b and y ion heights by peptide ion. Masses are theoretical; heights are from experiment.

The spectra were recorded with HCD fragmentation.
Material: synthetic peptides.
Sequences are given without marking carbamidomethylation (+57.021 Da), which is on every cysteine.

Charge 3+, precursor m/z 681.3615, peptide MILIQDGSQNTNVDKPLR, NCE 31
175.119 264 y1
245.132 999 b2
288.203 53 y2
358.216 617 b3
385.256 428 y3
471.300 50 b4
471.772 6 y8++
513.351 250 y4
528.793 15 y9++
592.823 3 y10++
628.378 136 y5
636.339 10 y11++
664.849 457 y12++
722.363 294 y13++
727.446 42 y6
786.392 398 y14++
841.489 93 y7
842.934 159 y15++
899.476 213 y16++
942.537 101 y8
1056.580 102 y9
1100.541 10 b10
1184.638 30 y10
1271.670 27 y11
1328.692 9 y12
1443.719 79 y13

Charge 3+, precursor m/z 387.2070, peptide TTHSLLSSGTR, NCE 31
175.119 858 y1
203.103 50 b2
210.614 77 y4++
254.130 111 y5++
276.167 92 y2
327.184 102 b6++
333.188 363 y3
340.162 97 b3
420.220 554 y4
427.194 121 b4
507.252 999 y5
529.783 32 y10++
540.278 326 b5
620.336 115 y6
653.362 89 b6
733.420 13 y7

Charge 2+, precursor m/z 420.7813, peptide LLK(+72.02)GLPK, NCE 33
147.113 247 y1
227.175 96 b2
244.166 999 y2
357.250 43 y3
414.271 180 y4
427.292 67 b3
484.313 130 b4
614.387 609 y5
727.471 306 y6

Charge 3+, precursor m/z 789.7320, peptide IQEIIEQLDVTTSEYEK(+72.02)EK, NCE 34
147.113 255 y1
242.150 775 b2
276.155 100 y2
371.193 999 b3
476.271 529 y3
484.277 733 b4
597.361 318 b5
605.314 310 y4
726.403 216 b6
768.377 588 y5
854.462 240 b7
897.420 360 y6
967.546 63 b8
984.452 720 y7
1082.573 152 b9
1085.500 589 y8
1181.641 47 b10
1186.547 705 y9
1282.689 41 b11
1285.616 152 y10
1400.643 174 y11
1513.727 52 y12

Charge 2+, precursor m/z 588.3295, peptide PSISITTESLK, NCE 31
147.113 212 y1
185.092 999 b2
260.197 96 y2
298.176 181 b3
347.229 190 y3
385.208 171 b4
396.229 6 y7++
439.745 10 y8++
476.271 75 y4
496.287 8 y9++
498.292 27 b5
577.319 107 y5
599.340 39 b6
678.367 379 y6
700.388 11 b7
791.451 245 y7
878.483 813 y8
916.462 26 b9
991.567 429 y9
1078.599 474 y10